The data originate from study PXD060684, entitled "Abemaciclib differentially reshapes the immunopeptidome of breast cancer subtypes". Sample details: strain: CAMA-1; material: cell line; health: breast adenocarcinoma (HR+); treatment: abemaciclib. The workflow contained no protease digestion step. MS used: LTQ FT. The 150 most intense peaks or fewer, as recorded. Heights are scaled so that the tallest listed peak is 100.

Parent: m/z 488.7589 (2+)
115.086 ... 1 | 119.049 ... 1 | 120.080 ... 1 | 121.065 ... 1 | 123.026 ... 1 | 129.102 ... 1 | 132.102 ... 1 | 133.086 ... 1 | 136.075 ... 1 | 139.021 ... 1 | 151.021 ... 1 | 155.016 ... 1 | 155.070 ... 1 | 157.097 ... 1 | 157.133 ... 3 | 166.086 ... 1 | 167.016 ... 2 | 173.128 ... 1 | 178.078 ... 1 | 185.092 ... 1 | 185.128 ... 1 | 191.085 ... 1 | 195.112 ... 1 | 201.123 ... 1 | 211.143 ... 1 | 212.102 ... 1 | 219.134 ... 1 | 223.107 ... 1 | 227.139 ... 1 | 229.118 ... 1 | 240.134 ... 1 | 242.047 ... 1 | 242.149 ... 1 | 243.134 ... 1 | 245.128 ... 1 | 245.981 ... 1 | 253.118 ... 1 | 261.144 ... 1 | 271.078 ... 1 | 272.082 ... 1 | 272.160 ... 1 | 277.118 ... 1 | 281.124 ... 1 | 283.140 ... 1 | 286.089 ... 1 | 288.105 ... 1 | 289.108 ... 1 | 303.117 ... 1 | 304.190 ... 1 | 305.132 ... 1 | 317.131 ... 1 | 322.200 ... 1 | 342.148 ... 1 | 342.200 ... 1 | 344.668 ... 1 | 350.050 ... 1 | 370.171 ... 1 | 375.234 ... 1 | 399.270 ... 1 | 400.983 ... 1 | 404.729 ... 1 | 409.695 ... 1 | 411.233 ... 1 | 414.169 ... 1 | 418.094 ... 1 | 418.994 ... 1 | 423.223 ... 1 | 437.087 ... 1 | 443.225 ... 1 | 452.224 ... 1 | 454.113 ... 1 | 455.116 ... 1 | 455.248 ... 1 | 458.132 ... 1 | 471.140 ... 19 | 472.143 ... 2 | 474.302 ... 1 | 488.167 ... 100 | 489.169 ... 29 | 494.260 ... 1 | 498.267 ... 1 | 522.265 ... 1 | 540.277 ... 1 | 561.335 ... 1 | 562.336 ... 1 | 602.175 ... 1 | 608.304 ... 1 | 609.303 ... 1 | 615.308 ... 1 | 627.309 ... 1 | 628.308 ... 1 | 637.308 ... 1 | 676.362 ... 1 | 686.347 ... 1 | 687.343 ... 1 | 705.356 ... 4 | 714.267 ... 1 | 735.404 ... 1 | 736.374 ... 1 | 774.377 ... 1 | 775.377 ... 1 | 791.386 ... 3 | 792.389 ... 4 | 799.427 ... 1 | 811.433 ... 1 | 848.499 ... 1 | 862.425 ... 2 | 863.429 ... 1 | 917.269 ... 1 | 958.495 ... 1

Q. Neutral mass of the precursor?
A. 975.503 Da, obtained as 2 × (m/z − 1.00728).

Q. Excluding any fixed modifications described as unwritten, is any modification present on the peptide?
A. None.

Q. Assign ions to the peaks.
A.
- 120.080: immonium F
- 157.133: a2
- 166.086: y1
- 185.128: b2
- 272.160: b3
- 277.118: y2-H2O
- 283.140: int PNA
- 344.668: y6-NH3²⁺
- 370.171: int SPNA
- 411.233: int PNAK
- 423.223: y3
- 443.225: int NAKE
- 494.260: y4
- 540.277: int PNAKE
- 608.304: y5
- 609.303: y5+i
- 705.356: y6
- 774.377: y7-H2O
- 775.377: y7-H2O+i
- 792.389: y7
- 811.433: b8

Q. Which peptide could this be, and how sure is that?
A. ALSPNAKEF (almost certain, 99%)
Probable second peptide in the scan: LADDSVRSL, 2+, precursor 488.26. Ions: y1 132.102, y2 219.134, y3 375.234, y4 474.302, y5 561.335, y6 676.362, y7 791.386, y8 862.425